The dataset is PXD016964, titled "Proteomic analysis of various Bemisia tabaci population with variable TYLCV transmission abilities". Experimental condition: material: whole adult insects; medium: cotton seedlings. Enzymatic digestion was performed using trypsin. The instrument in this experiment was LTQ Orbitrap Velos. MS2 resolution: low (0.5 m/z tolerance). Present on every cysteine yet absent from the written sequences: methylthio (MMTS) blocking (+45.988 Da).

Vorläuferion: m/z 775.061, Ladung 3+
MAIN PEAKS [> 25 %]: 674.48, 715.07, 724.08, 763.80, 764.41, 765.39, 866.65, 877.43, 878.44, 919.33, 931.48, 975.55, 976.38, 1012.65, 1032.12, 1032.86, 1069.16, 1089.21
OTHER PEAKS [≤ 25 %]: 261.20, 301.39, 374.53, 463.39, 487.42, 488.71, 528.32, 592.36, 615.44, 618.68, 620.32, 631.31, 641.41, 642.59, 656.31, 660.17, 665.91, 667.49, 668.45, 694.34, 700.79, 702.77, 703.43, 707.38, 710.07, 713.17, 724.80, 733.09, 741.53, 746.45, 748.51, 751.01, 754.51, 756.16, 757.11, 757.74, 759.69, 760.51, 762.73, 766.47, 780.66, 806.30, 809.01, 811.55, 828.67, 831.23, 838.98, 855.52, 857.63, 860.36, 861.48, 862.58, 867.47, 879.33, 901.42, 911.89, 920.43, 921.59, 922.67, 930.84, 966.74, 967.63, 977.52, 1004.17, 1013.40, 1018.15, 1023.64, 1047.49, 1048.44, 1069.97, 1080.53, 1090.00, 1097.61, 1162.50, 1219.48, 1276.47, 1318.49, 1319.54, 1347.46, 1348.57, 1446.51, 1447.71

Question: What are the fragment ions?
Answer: {"261.20": "y_2", "487.42": "y_4", "592.36": "b_5", "615.44": "y_5", "674.48": "b_12++", "702.77": "y_12++", "707.38": "b_6", "715.07": "b_13-H2O++", "724.08": "b_13++", "759.69": "y_13++", "764.41": "y_6", "765.39": "y_6 iso1", "806.30": "b_7", "809.01": "y_14++", "860.36": "y_7-NH3", "861.48": "y_7-NH3 iso1", "866.65": "y_15++", "877.43": "y_7", "878.44": "y_7 iso1", "901.42": "b_8-H2O", "919.33": "b_8 or b_16++", "931.48": "y_16++", "975.55": "b_17++", "1012.65": "y_17++", "1032.12": "b_18++", "1047.49": "b_9", "1048.44": "b_9 iso1", "1069.16": "y_18++", "1089.21": "b_19++", "1162.50": "b_10", "1219.48": "b_11", "1276.47": "y_11", "1347.46": "b_12", "1348.57": "b_12 iso1"}

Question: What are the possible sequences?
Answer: {"GELYEDVLKDGQVLCQLINK": "99%"}

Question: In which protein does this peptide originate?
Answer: Transgelin (BEMITA_LOCUS6531, A0A9P0A9B9), residues 38 to 57.

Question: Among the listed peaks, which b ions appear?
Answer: b5, b6, b7, b9, b10, b11, b12, b13, b17, b18 and b19.

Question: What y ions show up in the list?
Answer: y2, y4, y5, y6, y7, y11, y12, y13, y14, y15, y16, y17 and y18.

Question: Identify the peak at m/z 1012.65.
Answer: The peak at m/z 1012.65 is y_17++: the last 17 residues (YEDVLKDGQVLCQLINK), charge 2+.